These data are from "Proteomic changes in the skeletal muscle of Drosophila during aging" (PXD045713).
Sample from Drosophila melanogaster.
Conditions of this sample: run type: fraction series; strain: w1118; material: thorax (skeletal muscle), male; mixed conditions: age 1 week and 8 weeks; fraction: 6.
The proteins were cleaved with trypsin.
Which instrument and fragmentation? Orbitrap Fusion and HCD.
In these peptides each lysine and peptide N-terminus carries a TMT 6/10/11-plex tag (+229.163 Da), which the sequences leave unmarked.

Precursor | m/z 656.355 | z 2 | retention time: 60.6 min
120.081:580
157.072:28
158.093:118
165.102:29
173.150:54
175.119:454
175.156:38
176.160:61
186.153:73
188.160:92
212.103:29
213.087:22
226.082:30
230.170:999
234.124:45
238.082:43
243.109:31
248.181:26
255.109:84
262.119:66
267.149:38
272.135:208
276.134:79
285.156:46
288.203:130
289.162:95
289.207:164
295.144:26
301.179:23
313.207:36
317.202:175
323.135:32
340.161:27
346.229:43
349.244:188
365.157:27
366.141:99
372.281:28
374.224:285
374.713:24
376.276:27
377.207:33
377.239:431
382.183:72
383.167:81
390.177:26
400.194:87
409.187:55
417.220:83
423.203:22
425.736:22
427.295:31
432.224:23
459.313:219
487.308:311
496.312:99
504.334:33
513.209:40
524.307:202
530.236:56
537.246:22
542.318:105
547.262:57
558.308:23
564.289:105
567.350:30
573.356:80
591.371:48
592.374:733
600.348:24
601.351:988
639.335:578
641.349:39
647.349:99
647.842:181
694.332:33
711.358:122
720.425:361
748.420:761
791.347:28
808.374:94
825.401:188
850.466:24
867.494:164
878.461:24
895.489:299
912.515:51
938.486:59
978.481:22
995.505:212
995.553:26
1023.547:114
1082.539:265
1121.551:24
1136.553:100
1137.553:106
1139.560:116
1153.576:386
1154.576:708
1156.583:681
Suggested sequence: SGINFFQNR
Assignment confidence: 99%
Close rivals: none
Mods: only the fixed ones; Bonds covered: 8 of 8; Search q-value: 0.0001; Taxon: Drosophila melanogaster; Measured neutral mass: 1310.695 Da; Order not fixed by the main ion series: none
Peak labels:
ion	m/z
imm. F	120.081
y(1)-NH3+	158.093
y(1)+	175.119
cleaved tag	230.170
NF-CO internal	234.124
QN internal	243.109
NF internal	262.119
FF-CO internal	267.149
y(2)-NH3+	272.135
FQ internal	276.134
GIN internal	285.156
y(2)+	289.162
a(1)+	289.207
FF internal	295.144
b(1)+	317.202
a(2)+	346.229
b(2)+	374.224
FQN internal	390.177
y(3)-NH3+	400.194
NFF internal	409.187
y(3)+	417.220
FFQ internal	423.203
GINF internal	432.224
a(3)+	459.313
b(3)+	487.308
NFFQ internal	537.246
y(4)-NH3+	547.262
y(4)+	564.289
a(4)+	573.356
b(4)+	601.351
parent-H2O++	647.349
parent-NH3++	647.842
y(5)-NH3+	694.332
y(5)+	711.358
a(5)+	720.425
b(5)+	748.420
y(6)-NH3+	808.374
y(6)+	825.401
a(6)+	867.494
b(6)-NH3+	878.461
b(6)+	895.489
y(7)+	938.486
y(8)-NH3+	978.481
y(8)+	995.505
a(7)+	995.553
b(7)+	1023.547